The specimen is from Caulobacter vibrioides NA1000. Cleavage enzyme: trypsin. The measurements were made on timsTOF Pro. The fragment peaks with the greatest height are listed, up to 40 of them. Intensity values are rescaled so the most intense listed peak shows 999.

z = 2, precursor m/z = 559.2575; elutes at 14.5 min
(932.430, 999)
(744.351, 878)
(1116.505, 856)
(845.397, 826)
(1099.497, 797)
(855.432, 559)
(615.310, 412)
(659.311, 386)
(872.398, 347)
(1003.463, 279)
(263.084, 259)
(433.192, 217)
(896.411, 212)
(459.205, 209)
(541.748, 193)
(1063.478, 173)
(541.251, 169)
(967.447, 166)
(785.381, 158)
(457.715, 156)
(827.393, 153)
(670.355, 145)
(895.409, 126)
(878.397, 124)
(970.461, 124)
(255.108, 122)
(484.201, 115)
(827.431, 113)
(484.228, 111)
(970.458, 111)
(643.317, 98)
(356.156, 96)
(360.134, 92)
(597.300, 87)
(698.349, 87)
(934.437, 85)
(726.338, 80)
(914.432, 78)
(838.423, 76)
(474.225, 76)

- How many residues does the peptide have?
  It contains 11 residues.

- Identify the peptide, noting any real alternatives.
  GGASTERPVDE, probability 0.99

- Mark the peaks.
  932.430 = y8; 744.351 = y6; 845.397 = y7; 855.432 = b9; 615.310 = y5; 659.311 = b7; 1003.463 = y9; 263.084 = y2; 459.205 = y4; 457.715 = y8-H2O++; 827.393 = y7-H2O; 255.108 = b4-H2O; 827.431 = a9; 970.458 = b10; 356.156 = b5-H2O; 597.300 = y5-H2O; 726.338 = y6-H2O; 914.432 = y8-H2O

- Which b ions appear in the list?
  b7, b9 and b10.

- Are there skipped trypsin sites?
  No site was missed.

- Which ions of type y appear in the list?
  y2, y4, y5, y6, y7, y8 and y9.